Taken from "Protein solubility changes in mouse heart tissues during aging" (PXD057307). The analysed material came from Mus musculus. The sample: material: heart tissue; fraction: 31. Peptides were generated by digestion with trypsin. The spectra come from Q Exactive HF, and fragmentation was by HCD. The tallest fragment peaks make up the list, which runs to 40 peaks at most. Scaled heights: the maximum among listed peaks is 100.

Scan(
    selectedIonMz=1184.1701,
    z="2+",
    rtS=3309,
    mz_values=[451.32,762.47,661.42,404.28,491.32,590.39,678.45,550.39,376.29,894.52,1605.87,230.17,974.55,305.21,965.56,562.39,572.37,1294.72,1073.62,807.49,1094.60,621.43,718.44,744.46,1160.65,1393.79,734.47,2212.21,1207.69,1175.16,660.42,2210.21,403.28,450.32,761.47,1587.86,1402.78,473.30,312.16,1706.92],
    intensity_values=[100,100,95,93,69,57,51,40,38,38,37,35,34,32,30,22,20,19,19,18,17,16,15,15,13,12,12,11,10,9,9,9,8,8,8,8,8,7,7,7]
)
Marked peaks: 305.21 cleaved tag, 312.16 internal-PDV, 376.29 a1, 404.28 b1, 451.32 y1, 473.30 b2-H2O, 491.32 b2, 550.39 y2, 562.39 a3, 572.37 b3-H2O, 590.39 b3, 621.43 y3, 661.42 b4, 678.45 y4, 734.47 a5, 744.46 b5-H2O, 762.47 b5, 807.49 y5, 894.52 y6, 965.56 y7, 974.55 b7, 1073.62 b8, 1094.60 y8, 1160.65 b9, 1175.16 prec-H2O^2, 1207.69 y9, 1294.72 y10, 1393.79 y11, 1402.78 b11, 1587.86 y13-H2O, 1605.87 y13, 1706.92 y14
Rank 1: (tmtpro)-VSVATPDVSLEASEGAVK(tmtpro)
Probability: 99%
Other contenders: -
PTMs: a TMTpro tag on the N-terminus and a TMTpro tag on K18
Chemical formula: C91[13C]14H177N21[15N]4O35
Error: +2.8 ppm
Intensity explained: 91%
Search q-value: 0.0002